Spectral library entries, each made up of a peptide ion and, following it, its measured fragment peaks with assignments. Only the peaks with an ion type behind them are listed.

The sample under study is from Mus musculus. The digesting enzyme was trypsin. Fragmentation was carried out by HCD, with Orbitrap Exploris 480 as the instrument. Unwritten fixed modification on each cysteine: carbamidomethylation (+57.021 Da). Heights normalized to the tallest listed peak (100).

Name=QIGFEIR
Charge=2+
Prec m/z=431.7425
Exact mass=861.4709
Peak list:
120.081:32.6 "imm. F",
158.092:4.1 "y1-NH3",
175.119:36.7 "y1",
214.155:25.3 "a2",
224.140:7.2 "b2-H2O",
225.124:7.0 "b2-NH3",
288.203:26.2 "y2",
334.142:3.2 "int GFE",
399.238:2.9 "y3-H2O",
417.246:60.5 "y3",
422.738:50.8 "precursor-H2O++",
557.276:5.1 "b5-H2O",
564.317:8.2 "y4",
621.335:100.0 "y5",
734.421:8.2 "y6"
Confidence: 99%

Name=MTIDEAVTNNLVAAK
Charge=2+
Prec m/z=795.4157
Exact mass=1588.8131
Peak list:
129.102:21.2 "y1-H2O",
147.113:17.2 "y1",
197.130:6.3 "int TI-H2O",
201.125:7.6 "y2-NH3",
205.101:22.8 "a2",
215.085:31.5 "b2-H2O",
215.139:20.1 "int TI",
218.150:14.9 "y2",
229.120:8.4 "int ID",
233.096:45.0 "b2",
289.187:34.3 "y3",
316.114:17.7 "int DEA",
328.169:23.6 "b3-H2O",
330.169:11.6 "int TID",
358.164:8.8 "int IDE",
388.256:15.9 "y4",
461.205:15.8 "b4",
590.256:6.5 "b5",
615.389:6.1 "y6",
643.280:11.8 "b6-H2O",
661.294:8.8 "b6",
729.431:21.1 "y7",
786.415:10.0 "precursor-H2O++",
813.452:6.8 "y8-NH3",
830.474:100.0 "y8",
929.544:65.6 "y9",
1000.581:51.8 "y10",
1129.619:28.1 "y11",
1244.651:61.0 "y12",
1357.736:20.6 "y13"
Confidence: 99%

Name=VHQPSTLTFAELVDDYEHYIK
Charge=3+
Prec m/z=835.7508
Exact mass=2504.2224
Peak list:
110.071:45.9 "imm. H",
120.081:100.0 "imm. F",
129.102:40.8 "y1-H2O",
136.076:56.9 "imm. Y",
147.113:39.7 "y1",
237.135:85.0 "b2",
365.193:73.6 "b3",
497.258:31.9 "b9-H2O++",
606.300:18.5 "b11++",
763.396:19.0 "b7",
827.425:39.8 "b15++",
846.437:18.9 "b8-H2O",
864.446:21.5 "b8",
967.466:33.2 "y7",
1071.035:41.6 "y18++",
1082.486:73.6 "y8",
1126.040:19.4 "y19-H2O++",
1126.543:29.9 "y19-NH3++",
1181.550:65.0 "y9",
1211.589:25.2 "b11",
1294.626:32.8 "y10",
1423.672:24.0 "y11",
1494.689:21.1 "y12"
Confidence: 99%